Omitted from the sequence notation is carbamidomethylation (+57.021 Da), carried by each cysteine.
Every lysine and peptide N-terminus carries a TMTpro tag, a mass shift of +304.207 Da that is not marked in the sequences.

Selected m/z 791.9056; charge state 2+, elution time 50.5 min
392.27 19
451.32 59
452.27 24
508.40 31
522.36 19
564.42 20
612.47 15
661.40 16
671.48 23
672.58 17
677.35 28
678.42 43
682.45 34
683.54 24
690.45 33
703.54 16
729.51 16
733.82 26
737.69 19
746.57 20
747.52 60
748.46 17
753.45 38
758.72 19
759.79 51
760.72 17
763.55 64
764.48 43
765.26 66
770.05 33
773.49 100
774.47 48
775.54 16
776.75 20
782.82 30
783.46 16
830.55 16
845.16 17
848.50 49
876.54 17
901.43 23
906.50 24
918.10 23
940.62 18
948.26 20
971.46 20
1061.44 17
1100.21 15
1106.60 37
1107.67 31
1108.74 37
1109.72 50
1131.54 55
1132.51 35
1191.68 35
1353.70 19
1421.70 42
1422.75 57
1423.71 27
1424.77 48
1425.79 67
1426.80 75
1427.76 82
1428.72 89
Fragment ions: y1 at 451.32 | y2 at 522.36 | y3 at 682.45 | y4 at 753.45 | y6 at 971.46 | y7 at 1131.54 | b1 at 452.27 | b2 at 612.47 | b4 at 830.55 | b5 at 901.43 | b6 at 1061.44 | a3 at 671.48 | precursor-H2O++ at 782.82
Leading candidate: FCSMACAK (90%)
Mods: only the fixed ones
Molecular formula: C55[13C]14H113N13[15N]4O18S3
Neutral mass: 1581.797 Da
Order not fixed by the main ion series: S3-M4

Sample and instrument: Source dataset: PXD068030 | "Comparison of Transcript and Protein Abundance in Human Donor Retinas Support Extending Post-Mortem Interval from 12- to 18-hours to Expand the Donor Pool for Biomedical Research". Derived from Homo sapiens. Experimental condition: material: retina (macular punch inferior to fovea); mixed in multiplex: post-mortem interval 12 h and 18 h, 7 donors; fraction: high pH fraction 28% acetonitrile. Proteolytic enzyme: trypsin. Note that the data were acquired on Orbitrap Eclipse with CID fragmentation. Fragment tolerance: 0.5 m/z.